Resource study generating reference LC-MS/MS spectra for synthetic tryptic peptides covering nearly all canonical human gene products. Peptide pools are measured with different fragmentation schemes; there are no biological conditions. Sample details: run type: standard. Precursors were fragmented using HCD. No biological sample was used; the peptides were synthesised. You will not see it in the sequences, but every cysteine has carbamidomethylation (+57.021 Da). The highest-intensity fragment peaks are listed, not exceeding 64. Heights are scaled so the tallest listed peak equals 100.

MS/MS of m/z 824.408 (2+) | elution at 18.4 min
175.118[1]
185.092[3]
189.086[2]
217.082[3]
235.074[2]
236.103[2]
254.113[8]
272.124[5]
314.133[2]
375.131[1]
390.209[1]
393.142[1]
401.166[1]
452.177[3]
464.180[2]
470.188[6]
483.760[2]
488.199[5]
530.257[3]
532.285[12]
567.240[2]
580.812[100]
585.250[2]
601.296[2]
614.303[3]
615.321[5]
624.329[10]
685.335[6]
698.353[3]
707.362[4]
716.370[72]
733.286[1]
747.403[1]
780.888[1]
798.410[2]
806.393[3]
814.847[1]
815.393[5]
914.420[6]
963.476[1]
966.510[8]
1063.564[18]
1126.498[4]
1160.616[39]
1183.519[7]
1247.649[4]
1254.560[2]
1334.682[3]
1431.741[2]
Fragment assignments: 175.118 = y1; 390.209 = y3; 614.303 = y5; 685.335 = y6; 966.510 = y9; 483.760 = y9++; 1063.564 = y10; 532.285 = y10++; 1160.616 = y11; 580.812 = y11++; 1247.649 = y12; 624.329 = y12++; 1334.682 = y13; 1431.741 = y14; 716.370 = y14++; 780.888 = y15++; 217.082 = b2; 314.133 = b3; 401.166 = b4; 488.199 = b5; 585.250 = b6; 963.476 = b10; 615.321 = y12-H2O++; 707.362 = y14-H2O++; 470.188 = b5-H2O; 567.240 = b6-H2O; 189.086 = a2; 185.092 = int PS; 254.113 = int PSS-H2O; 272.124 = int PSS
Putative peptide: SEPSSPPPAIASHSQR
Estimated probability: 0.99
Modifications: none | Formula: C69H110N22O25 | Explained intensity: 86% | Cleavages seen: 11 of 15 | Order not shown by the fragments: P8-I10, S12-H13, S14-Q15